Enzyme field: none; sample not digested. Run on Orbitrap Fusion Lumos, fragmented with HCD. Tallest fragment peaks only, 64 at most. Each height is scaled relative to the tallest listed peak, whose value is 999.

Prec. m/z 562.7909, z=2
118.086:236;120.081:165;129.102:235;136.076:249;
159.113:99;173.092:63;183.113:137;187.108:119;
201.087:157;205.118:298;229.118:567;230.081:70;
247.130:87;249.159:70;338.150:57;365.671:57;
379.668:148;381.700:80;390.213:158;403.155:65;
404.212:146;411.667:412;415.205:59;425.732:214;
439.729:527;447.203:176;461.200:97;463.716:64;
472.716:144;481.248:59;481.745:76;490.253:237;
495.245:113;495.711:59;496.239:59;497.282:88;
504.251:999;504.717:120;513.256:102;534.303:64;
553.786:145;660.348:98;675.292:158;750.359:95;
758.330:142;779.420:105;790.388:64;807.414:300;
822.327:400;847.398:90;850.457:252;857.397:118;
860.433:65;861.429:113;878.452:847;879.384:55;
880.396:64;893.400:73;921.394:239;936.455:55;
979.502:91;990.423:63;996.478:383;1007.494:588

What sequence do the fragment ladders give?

Precursor m/z 562.7909, charge 2+, neutral mass 1123.567 Da.

Start at 19.018 (water plus a proton) and follow the y series from the C-terminus:
y1 118.086: +99.068 = V
y2 247.130: +129.044 = E
y? 996.478: +749.348 = an unread stretch
From the final y ion to the whole peptide (MH+): 128.10 = K

Here is the b series, read from the N-terminus and starting from a proton (1.007):
b? 497.282: +496.275 = an unread stretch
b? 660.348: +163.066 = Y
b? 807.414: +147.066 = F
b? 878.452: +71.038 = A
b? 1007.494: +129.042 = E
Step from the last b ion to MH+ less water: 99.07 = V

Between the cleavages of b 497.282 and y 996.478, by the precursor mass: 368.18 = an unread stretch

Partial sequence: K[368.18]YFAEV.

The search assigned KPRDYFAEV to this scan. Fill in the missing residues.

PRD accounts for the 368.18 gap (calc. 368.181).
Its calculated mass is 1123.566 Da, and the precursor gives 1123.567.

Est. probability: 0.99
What each peak is: 504.251 is b8++ | 878.452 is b7+ | 1007.494 is b8+ | 229.118 is y2-H2O+ | 439.729 is b7++ | 996.478 is y8+ | 807.414 is b6+ | 850.457 is a7+ | 136.076 is imm Y | 118.086 is y1+ | 120.081 is imm F | 201.087 is AE internal | 404.212 is b6++ | 553.786 is p-H2O++ | 495.245 is b8-H2O++ | 861.429 is b7-NH3+ | 779.420 is a6+ | 660.348 is b5+ | 750.359 is PRDYFA internal | 979.502 is a8+ | 497.282 is b4+ | 247.130 is y2+ | 790.388 is b6-NH3+ | 173.092 is AE-CO internal